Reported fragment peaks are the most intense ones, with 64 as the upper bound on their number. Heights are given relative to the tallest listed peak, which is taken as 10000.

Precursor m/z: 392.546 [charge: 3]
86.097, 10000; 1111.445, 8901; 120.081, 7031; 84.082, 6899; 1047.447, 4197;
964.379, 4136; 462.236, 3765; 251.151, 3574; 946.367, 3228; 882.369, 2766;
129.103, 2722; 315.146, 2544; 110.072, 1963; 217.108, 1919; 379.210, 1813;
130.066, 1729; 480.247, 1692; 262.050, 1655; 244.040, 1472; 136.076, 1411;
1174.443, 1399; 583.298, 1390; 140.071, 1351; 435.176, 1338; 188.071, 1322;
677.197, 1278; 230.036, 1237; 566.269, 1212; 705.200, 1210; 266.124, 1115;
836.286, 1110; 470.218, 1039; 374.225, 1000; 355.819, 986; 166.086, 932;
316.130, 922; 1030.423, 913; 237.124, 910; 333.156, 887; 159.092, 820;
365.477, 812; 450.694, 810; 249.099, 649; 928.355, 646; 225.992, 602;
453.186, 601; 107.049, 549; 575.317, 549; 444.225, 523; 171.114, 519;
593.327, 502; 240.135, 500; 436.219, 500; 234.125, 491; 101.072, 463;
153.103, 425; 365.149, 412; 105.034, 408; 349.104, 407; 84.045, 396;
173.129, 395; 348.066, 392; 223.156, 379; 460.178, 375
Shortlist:
1. KTYSLLHQW | 99%
Modifications: none | Elemental formula: C56H82N14O14 | Cleavages seen: 4 of 8 | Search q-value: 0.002 | Organism: Homo sapiens
Fragment ions:
86.097,imm(L/I)
84.082,imm(K-NH3)
462.236,b(4)-H2O
315.146,y(2)-H2O
110.072,imm(H)
379.210,int LHQ
480.247,b(4)
136.076,imm(Y)
583.298,y(4)
566.269,y(4)-NH3
470.218,y(3)
316.130,y(2)-NH3
333.156,y(2)
159.092,imm(W)
453.186,y(3)-NH3
575.317,b(5)-H2O
593.327,b(5)
101.072,imm(Q)
84.045,imm(Q-NH3)

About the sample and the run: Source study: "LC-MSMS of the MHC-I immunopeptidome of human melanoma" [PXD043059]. The sample was obtained from Homo sapiens. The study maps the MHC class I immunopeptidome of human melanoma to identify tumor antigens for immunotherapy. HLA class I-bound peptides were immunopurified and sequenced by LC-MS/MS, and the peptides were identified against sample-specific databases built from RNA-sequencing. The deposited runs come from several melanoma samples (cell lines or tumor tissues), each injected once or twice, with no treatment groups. The sample: extract: MHC class I immunoprecipitated peptides. These are peptides measured without any protease digest. Instrument used: orbitrap.